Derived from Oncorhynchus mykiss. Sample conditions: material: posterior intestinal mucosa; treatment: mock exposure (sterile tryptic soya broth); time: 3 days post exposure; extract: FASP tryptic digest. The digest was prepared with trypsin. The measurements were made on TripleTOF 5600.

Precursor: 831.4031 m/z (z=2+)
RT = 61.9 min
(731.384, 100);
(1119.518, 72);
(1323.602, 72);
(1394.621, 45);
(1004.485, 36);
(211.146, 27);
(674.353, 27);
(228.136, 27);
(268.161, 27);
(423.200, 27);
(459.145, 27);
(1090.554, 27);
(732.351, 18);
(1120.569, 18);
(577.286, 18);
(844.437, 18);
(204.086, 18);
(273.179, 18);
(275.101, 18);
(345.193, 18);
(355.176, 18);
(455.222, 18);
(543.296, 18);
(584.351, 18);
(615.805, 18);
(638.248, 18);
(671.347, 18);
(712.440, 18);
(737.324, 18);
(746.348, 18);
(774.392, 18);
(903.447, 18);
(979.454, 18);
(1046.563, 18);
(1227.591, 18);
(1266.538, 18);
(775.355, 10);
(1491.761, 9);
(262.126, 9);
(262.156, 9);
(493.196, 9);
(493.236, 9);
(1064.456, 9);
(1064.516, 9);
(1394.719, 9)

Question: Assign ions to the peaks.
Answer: [(577.286, "y5"), (674.353, "y6"), (844.437, "y8"), (1004.485, "y9"), (1119.518, "y10"), (1323.602, "y12"), (1394.621, "y13"), (746.348, "y14^2"), (268.161, "b3"), (543.296, "b6")]

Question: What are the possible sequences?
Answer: LGPAGFDC[+57.0215]LGPSSLDR - secure

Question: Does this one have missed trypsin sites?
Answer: Count: 0.

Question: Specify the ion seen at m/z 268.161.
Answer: The ion b3 gives the peak at m/z 268.161; it corresponds to the first 3 residues (LGP), charge 1+.

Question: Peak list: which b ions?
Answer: b3 and b6.

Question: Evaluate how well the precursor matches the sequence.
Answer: The computed m/z is 831.4012; the error is therefore +2.2 ppm.